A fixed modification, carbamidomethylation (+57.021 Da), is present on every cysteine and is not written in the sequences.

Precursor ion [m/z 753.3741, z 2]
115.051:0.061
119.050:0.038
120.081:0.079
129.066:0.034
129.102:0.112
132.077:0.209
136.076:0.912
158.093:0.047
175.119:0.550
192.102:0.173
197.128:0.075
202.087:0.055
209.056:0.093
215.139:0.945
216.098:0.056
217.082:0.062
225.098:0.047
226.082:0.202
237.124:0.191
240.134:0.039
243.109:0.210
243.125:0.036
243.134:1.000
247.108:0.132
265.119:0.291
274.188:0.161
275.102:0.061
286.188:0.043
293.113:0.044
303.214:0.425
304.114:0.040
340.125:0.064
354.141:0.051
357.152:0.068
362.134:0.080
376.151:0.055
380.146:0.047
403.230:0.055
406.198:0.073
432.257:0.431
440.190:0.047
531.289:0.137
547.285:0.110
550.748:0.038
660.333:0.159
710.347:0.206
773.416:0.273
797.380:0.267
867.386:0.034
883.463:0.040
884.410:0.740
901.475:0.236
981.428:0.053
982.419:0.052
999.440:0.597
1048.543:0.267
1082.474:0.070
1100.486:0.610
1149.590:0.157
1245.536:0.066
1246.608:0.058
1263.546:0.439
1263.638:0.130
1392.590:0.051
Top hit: NQNTFQLEQEVR - high, 99%
Formula: C63H100N20O23 | Calculated monoisotopic mass: 1504.7270 Da | Bond coverage: 10 of 11 | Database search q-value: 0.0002
Fragment annotation: imm(F) 120.081, y1-NH3 158.093, y1 175.119, b2-H2O 225.098, b2-NH3 226.082, b2 243.109, y2 274.188, b3-NH3 340.125, b3 357.152, y3 403.230, b4-H2O 440.190, y4 531.289, y5 660.333, y6 773.416, y7-H2O 883.463, y7 901.475, y8 1048.543, y9 1149.590, y10-NH3 1246.608, y10 1263.638

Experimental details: The sample comes from Mus musculus. Conditions of this sample: strain: C57BL/6J; material: isolated lung alveolar type 2 cells; genotype: wild type (WT/CreERT). Digestion: trypsin. Setup: Q Exactive HF, HCD.